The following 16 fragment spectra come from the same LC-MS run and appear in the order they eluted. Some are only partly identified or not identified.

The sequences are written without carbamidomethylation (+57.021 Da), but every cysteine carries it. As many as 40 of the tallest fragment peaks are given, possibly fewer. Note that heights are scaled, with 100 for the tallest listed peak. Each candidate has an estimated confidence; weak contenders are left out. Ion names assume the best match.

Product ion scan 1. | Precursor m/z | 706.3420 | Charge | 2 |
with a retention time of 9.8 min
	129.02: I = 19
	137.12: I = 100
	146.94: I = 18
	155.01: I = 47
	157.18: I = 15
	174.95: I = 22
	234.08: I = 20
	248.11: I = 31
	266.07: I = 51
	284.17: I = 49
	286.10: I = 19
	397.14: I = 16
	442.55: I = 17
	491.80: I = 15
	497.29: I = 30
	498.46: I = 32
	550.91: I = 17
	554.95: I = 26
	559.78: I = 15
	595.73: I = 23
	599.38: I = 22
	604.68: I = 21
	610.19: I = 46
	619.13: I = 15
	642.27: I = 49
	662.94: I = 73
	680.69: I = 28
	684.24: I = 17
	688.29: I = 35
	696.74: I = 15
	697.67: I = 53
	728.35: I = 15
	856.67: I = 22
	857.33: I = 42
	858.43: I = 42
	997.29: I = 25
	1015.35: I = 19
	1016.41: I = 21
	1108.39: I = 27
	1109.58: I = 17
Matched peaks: 137.12 is y1-H2O+; 662.94 is y11++; 697.67 is prec-H2O++; 284.17 is y2+; 155.01 is y1+; 857.33 is y7+; 498.46 is y4+; 497.29 is y8++; 1108.39 is y9+; 554.95 is y9++ or b5+; 997.29 is b9-H2O+; 599.38 is y5+; 174.95 is b2+; 1015.35 is b9+; 286.10 is b3-H2O+; 146.94 is a2+; 684.24 is b6+; 1109.58 is y9+ isotope; 397.14 is y3+; 728.35 is y6+; 619.13 is y10++
Hits:
1. SSEDK[Label:13C(6)15N(2)]EETTIEK[Label:13C(6)15N(2)] | 0.99

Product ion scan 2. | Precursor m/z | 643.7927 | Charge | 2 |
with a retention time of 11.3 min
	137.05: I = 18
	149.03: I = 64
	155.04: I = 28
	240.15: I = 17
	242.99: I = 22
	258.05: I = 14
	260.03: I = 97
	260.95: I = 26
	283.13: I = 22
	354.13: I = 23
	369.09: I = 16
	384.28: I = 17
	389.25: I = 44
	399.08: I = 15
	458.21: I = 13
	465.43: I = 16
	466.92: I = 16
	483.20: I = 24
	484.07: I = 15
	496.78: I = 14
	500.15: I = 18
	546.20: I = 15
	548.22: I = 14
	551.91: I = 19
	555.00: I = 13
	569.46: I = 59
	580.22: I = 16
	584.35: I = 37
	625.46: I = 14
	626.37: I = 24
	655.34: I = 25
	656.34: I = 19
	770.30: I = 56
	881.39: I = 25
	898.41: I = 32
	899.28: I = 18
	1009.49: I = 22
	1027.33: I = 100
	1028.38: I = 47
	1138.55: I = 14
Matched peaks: 1027.33 is y9+; 260.03 is b2+; 569.46 is y10-H2O++; 770.30 is y7+; 1028.38 is y9+ isotope; 389.25 is b3+; 584.35 is y5+; 898.41 is y8+; 155.04 is y1+; 655.34 is y6+; 881.39 is y8-NH3+; 483.20 is y4+; 354.13 is y3+; 283.13 is y2+; 242.99 is b2-NH3+; 1009.49 is y9-H2O+; 899.28 is y8+ isotope; 137.05 is y1-H2O+; 500.15 is b4-NH3+
Hits:
1. MQEQDATEAQK[Label:13C(6)15N(2)] | 0.99

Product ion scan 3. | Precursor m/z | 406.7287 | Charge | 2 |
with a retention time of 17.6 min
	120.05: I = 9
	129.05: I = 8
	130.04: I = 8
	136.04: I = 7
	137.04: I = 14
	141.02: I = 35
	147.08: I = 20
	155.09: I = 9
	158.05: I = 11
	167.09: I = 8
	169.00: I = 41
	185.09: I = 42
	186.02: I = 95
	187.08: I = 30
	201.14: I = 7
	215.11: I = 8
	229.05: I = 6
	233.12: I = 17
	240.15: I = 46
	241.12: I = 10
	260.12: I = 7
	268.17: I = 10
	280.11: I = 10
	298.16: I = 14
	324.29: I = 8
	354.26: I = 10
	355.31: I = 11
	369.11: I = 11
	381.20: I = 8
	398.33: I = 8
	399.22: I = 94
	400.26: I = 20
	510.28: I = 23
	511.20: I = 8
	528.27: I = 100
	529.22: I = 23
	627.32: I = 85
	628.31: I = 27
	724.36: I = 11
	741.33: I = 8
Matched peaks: 528.27 is y4+; 186.02 is b2+; 399.22 is y3+; 627.32 is y5+; 185.09 is y1+; 169.00 is b2-NH3+; 510.28 is y4-H2O+; 529.22 is y4+ isotope; 400.26 is y3+ isotope; 298.16 is y2+; 158.05 is a2+; 724.36 is y6-NH3+; 268.17 is b3-NH3+; 280.11 is y2-H2O+; 381.20 is y3-H2O+; 167.09 is y1-H2O+; 741.33 is y6+
Hits:
1. ANVETIR[Label:13C(6)15N(4)] | 0.99

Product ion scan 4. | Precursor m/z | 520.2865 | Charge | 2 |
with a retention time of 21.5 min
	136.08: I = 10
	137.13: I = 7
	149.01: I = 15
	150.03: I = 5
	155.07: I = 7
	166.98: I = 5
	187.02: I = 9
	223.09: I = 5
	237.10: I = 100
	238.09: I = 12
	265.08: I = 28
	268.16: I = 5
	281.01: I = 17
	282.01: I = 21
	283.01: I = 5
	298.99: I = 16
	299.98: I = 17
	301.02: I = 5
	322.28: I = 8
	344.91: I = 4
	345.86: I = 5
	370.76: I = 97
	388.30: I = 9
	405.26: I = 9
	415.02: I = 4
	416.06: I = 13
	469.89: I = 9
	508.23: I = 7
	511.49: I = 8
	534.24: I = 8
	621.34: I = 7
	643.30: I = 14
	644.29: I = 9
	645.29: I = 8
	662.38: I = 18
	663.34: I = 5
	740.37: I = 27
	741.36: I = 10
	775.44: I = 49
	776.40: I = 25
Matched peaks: 237.10 is a2+; 775.44 is y6+; 265.08 is b2+; 776.40 is y6+ isotope; 662.38 is y5+; 136.08 is imm Y; 469.89 is y7++; 405.26 is y3+; 388.30 is y6++ or y3-NH3+; 534.24 is y4+; 511.49 is prec-H2O++; 155.07 is y1+; 663.34 is y5+ isotope; 268.16 is y2+
Hits:
1. TYLQEHIK[Label:13C(6)15N(2)] | 0.99

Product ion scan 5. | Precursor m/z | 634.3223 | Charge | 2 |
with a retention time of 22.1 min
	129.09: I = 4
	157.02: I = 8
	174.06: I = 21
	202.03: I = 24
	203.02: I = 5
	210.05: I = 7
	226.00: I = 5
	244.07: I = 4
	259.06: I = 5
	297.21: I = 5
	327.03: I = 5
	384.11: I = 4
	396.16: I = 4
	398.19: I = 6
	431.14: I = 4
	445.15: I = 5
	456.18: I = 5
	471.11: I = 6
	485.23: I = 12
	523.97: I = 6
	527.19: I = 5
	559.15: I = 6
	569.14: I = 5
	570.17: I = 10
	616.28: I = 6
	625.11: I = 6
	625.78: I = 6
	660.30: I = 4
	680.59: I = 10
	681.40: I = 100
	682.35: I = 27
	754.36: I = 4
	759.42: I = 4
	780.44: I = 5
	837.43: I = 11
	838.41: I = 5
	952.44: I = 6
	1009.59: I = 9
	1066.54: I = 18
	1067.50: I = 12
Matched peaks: 681.40 is y7+; 682.35 is y7+ isotope; 202.03 is b2+; 174.06 is a2+; 1066.54 is y12+; 1067.50 is y12+ isotope; 485.23 is y5+; 837.43 is y9+; 570.17 is b7-NH3+; 1009.59 is y11+; 559.15 is a7+; 398.19 is y4+; 471.11 is b6-NH3+; 952.44 is y10+; 569.14 is b7-H2O+; 226.00 is y2+; 259.06 is b3+; 297.21 is y3+; 838.41 is y9+ isotope; 780.44 is y8+; 431.14 is b5+
Hits:
1. NSGGDGVPVSTAAK[Label:13C(6)15N(2)] | 0.99

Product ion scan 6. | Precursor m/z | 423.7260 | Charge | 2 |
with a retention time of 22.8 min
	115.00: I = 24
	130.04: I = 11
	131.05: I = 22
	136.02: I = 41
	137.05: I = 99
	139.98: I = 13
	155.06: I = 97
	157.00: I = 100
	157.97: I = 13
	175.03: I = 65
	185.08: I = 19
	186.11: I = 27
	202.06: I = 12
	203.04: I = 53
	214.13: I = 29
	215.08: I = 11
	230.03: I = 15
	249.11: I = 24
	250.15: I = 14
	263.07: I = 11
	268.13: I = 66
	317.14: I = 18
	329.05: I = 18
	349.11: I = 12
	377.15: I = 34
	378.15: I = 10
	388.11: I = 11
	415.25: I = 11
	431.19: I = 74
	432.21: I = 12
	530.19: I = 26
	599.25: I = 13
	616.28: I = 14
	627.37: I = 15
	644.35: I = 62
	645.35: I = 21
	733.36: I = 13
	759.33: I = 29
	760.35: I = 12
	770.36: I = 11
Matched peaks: 137.05 is y1-H2O+; 155.06 is y1+; 431.19 is y3+; 268.13 is y2+; 175.03 is a2+; 644.35 is y5+; 203.04 is b2+; 136.02 is imm Y; 759.33 is y6+; 530.19 is y4+; 645.35 is y5+ isotope; 185.08 is b2-H2O+; 317.14 is b3+; 432.21 is y3+ isotope; 760.35 is y6+ isotope; 388.11 is a4+
Hits:
1. SDNVYLK[Label:13C(6)15N(2)] | 0.99

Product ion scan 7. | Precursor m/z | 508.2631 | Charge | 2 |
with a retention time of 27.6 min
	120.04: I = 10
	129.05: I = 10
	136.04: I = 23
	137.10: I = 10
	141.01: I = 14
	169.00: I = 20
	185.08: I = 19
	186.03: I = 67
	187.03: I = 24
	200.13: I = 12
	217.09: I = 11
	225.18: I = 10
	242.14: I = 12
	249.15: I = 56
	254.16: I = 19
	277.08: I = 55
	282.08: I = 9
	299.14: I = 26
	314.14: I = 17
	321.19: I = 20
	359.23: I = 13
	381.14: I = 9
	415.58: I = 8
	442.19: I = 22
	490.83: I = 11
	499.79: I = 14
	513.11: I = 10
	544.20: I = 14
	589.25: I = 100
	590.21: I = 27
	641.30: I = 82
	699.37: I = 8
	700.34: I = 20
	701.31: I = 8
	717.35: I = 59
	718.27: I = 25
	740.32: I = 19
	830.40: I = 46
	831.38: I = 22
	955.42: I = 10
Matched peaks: 589.25 is y4+; 186.03 is b2+; 717.35 is y5+; 830.40 is y6+; 590.21 is y4+ isotope; 299.14 is b3+; 718.27 is y5+ isotope; 442.19 is y3+; 169.00 is b2-NH3+; 700.34 is y5-NH3+; 185.08 is y1+; 314.14 is y2+; 359.23 is y5++; 120.04 is imm F; 282.08 is b3-NH3+; 701.31 is y5-NH3+ isotope
Hits:
1. ANLQFQER[Label:13C(6)15N(4)] | 0.99

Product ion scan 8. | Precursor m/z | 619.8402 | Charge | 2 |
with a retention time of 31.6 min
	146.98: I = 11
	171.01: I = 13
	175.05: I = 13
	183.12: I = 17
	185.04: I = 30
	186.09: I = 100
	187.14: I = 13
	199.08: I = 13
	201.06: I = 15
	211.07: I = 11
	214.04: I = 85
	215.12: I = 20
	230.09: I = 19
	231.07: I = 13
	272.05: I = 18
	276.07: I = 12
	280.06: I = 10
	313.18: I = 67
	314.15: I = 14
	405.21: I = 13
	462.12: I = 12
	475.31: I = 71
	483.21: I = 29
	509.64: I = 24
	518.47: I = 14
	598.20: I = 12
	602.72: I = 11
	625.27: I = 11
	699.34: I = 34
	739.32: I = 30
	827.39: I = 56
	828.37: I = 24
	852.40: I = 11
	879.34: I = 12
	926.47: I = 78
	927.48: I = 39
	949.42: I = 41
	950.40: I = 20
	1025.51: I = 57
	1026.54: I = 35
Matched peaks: 186.09 is a2+; 214.04 is b2+; 926.47 is y8+; 313.18 is b3+; 1025.51 is y9+; 827.39 is y7+; 927.48 is y8+ isotope; 1026.54 is y9+ isotope; 699.34 is y6+; 185.04 is y1+; 739.32 is b7-NH3+; 483.21 is y4+; 828.37 is y7+ isotope; 405.21 is y7-H2O++; 598.20 is y5+; 280.06 is y2-H2O+
Hits:
1. NVVVQTDGQLR[Label:13C(6)15N(4)] | 0.99

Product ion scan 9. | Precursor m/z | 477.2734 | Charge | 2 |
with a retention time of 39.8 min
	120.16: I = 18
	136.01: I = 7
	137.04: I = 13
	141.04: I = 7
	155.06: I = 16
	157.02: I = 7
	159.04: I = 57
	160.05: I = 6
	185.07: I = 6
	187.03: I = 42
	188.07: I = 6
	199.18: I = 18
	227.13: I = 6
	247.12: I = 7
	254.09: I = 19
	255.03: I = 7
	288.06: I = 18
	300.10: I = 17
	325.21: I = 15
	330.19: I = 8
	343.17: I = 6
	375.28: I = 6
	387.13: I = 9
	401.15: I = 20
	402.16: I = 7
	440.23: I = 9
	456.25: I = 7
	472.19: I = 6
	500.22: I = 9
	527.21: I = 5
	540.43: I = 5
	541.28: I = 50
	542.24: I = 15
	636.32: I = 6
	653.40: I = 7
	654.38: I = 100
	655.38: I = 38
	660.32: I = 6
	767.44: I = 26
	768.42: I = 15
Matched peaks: 654.38 is y6+; 159.04 is a2+; 541.28 is y5+; 187.03 is b2+; 655.38 is y6+ isotope; 767.44 is y7+; 254.09 is y2+; 300.10 is b3+; 155.06 is y1+; 325.21 is y3+; 768.42 is y7+ isotope; 542.24 is y5+ isotope; 137.04 is y1-H2O+; 440.23 is y4+; 636.32 is y6-H2O+
Hits:
1. DAILTDAVK[Label:13C(6)15N(2)] | 0.99

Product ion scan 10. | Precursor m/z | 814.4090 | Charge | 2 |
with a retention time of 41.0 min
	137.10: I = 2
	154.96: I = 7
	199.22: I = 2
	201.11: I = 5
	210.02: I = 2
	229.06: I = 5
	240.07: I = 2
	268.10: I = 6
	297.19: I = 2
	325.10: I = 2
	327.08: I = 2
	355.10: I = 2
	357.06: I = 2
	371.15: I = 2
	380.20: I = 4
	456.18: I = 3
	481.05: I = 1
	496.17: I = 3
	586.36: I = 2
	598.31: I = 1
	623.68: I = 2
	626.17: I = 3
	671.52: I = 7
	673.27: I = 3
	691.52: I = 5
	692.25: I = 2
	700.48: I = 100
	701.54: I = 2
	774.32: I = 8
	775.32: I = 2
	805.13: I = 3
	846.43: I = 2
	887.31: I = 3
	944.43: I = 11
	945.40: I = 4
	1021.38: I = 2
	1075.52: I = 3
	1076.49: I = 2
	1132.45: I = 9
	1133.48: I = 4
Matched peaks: 700.48 is y14++; 944.43 is y9+; 1132.45 is y11+; 774.32 is y7+; 154.96 is y1+; 229.06 is b2+; 201.11 is a2+; 945.40 is y9+ isotope; 1133.48 is y11+ isotope; 1075.52 is y10+; 673.27 is y6+; 887.31 is y8+; 496.17 is b5+; 586.36 is y5+; 775.32 is y7+ isotope; 371.15 is y3+; 1076.49 is y10+ isotope; 137.10 is y1-H2O+
Hits:
1. VEPGLGMGITSSQSEK[Label:13C(6)15N(2)] | 0.99

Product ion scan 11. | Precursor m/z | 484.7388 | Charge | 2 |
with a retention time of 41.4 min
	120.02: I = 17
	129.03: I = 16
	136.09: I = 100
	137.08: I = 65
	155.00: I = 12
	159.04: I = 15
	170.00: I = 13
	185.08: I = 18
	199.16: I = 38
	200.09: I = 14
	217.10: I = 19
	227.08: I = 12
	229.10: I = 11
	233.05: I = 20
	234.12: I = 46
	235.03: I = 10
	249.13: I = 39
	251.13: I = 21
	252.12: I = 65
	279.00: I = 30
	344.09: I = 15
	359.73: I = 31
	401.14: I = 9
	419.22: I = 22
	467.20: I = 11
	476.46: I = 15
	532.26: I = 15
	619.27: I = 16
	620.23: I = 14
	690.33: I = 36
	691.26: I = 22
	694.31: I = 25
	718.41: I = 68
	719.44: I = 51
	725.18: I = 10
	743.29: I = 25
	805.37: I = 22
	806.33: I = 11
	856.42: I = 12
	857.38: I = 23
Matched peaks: 690.33 is y6+; 279.00 is b2+; 805.37 is y7+; 419.22 is y3+; 251.13 is a2+; 185.08 is y1+; 120.02 is imm F; 619.27 is y5+; 532.26 is y4+; 806.33 is y7+ isotope; 401.14 is y3-H2O+
Hits:
1. YDASIFSR[Label:13C(6)15N(4)] | 0.99

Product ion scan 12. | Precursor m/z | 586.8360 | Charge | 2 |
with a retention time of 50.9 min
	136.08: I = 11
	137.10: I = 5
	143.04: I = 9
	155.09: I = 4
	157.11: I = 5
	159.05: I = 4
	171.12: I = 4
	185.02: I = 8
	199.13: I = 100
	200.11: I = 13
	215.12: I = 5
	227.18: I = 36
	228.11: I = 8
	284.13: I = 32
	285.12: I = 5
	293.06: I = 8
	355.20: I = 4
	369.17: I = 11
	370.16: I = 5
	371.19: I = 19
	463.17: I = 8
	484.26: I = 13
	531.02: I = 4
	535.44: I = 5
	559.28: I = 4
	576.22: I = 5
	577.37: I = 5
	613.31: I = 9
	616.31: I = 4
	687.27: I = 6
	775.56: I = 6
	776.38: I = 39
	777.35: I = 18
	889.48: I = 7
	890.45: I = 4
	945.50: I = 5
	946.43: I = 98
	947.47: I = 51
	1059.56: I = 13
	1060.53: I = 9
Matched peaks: 199.13 is a2+; 946.43 is y8+; 947.47 is y8+ isotope; 776.38 is y6+; 227.18 is b2+; 284.13 is y2+; 371.19 is y3+; 777.35 is y6+ isotope; 484.26 is y4+; 1059.56 is y9+; 369.17 is a4+; 136.08 is imm Y; 1060.53 is y9+ isotope; 613.31 is y5+; 155.09 is y1+
Hits:
1. LLGIYEISEK[Label:13C(6)15N(2)] | 0.99

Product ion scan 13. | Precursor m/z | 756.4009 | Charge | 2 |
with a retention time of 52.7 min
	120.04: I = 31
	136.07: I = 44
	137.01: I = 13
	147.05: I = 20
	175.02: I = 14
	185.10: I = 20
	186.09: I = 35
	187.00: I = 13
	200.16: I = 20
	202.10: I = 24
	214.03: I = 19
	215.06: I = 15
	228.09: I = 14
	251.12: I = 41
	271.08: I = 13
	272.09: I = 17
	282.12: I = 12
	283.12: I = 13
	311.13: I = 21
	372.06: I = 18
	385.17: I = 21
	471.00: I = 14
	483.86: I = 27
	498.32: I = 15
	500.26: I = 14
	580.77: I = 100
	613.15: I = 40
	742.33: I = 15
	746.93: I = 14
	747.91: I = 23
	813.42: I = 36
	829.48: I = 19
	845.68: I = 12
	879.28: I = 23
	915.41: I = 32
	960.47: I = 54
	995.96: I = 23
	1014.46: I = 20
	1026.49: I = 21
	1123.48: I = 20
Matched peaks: 186.09 is a2+; 915.41 is y8+; 385.17 is b4+; 1014.46 is y9+; 214.03 is b2+; 498.32 is b5+; 271.08 is b3+
Hits:
1. NVGNIVGTDSLWTK[Label:13C(6)15N(2)] | 0.70

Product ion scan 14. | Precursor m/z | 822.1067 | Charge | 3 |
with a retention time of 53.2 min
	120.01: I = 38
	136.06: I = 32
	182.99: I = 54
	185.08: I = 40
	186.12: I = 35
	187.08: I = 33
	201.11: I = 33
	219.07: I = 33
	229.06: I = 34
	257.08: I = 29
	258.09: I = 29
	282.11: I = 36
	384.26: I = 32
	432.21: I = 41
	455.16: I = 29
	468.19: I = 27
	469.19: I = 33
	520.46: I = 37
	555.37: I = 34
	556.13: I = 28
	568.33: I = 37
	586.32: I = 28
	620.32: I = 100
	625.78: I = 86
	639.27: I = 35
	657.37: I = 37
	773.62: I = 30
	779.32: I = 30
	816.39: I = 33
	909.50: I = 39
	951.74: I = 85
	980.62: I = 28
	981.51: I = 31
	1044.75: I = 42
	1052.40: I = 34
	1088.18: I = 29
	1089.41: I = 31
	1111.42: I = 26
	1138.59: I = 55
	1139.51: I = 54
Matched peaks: 951.74 is y18++; 1138.59 is y21++; 1044.75 is y19++; 909.50 is b9+; 816.39 is prec-H2O+++; 1088.18 is y20++; 455.16 is b9++
Hits:
1. STTSWSTASVR[Label:13C(6)15N(4)]PSTLDIEPIAVK[Label:13C(6)15N(2)] | 0.40

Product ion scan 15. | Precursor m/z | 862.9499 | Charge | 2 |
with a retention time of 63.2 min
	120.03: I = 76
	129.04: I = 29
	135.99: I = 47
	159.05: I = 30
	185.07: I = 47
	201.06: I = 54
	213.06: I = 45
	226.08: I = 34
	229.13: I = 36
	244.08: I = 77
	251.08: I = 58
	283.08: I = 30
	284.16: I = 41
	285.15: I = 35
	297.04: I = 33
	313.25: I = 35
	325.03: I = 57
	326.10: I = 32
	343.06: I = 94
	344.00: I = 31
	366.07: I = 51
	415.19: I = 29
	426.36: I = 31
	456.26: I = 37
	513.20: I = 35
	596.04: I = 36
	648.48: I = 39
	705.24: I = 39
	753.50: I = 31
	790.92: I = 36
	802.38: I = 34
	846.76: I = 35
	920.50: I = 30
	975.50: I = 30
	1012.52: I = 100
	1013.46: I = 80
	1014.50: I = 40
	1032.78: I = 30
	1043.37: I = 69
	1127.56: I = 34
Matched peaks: 1012.52 is y9+; 343.06 is b3+; 1013.46 is y9+ isotope; 244.08 is b2+; 120.03 is imm F; 284.16 is y2-H2O+; 456.26 is b4+; 226.08 is b2-H2O+; 1127.56 is y10+; 802.38 is y7+; 415.19 is y3+
Hits:
1. ENVLAADPLSNDALFK[Label:13C(6)15N(2)] | 0.90

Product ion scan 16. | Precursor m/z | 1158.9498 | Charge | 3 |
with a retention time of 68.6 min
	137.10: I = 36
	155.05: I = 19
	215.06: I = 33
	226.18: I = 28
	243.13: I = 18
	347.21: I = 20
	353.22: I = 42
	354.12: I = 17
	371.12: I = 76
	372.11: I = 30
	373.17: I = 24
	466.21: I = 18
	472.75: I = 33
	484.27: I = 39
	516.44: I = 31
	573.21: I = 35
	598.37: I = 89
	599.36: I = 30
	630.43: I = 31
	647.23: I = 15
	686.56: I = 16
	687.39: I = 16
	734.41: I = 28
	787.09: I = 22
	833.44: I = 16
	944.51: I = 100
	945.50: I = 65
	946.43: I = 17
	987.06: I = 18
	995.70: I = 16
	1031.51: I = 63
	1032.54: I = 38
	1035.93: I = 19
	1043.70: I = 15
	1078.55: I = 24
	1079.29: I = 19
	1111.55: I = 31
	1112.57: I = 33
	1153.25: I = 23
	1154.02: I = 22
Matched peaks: 944.51 is y8+; 598.37 is y5+; 371.12 is b3+; 1031.51 is y9+; 484.27 is b4+; 1032.54 is y9+ isotope; 137.10 is y1-H2O+; 215.06 is a2+; 472.75 is y8++; 1111.55 is b9+; 516.44 is y9++; 630.43 is y11++; 599.36 is y5+ isotope; 226.18 is y2+; 734.41 is y6+; 373.17 is y3+; 1153.25 is prec-H2O+++; 787.09 is y14++; 155.05 is y1+; 466.21 is b4-H2O+; 243.13 is b2+; 995.70 is b17++; 687.39 is y12++; 647.23 is b5+
Hits:
1. ELQLYANLR[Label:13C(6)15N(4)]PCNFASDSLLDLSPIK[Label:13C(6)15N(2)]PQFAK[Label:13C(6)15N(2)] | 0.99

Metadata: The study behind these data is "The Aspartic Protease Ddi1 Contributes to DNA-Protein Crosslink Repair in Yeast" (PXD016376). The sample analysed here came from Saccharomyces cerevisiae. For digestion, trypsin was used. The instrument was Orbitrap Fusion, and the fragmentation method was HCD. Fragments were measured at unit resolution, so match them within 0.5 m/z.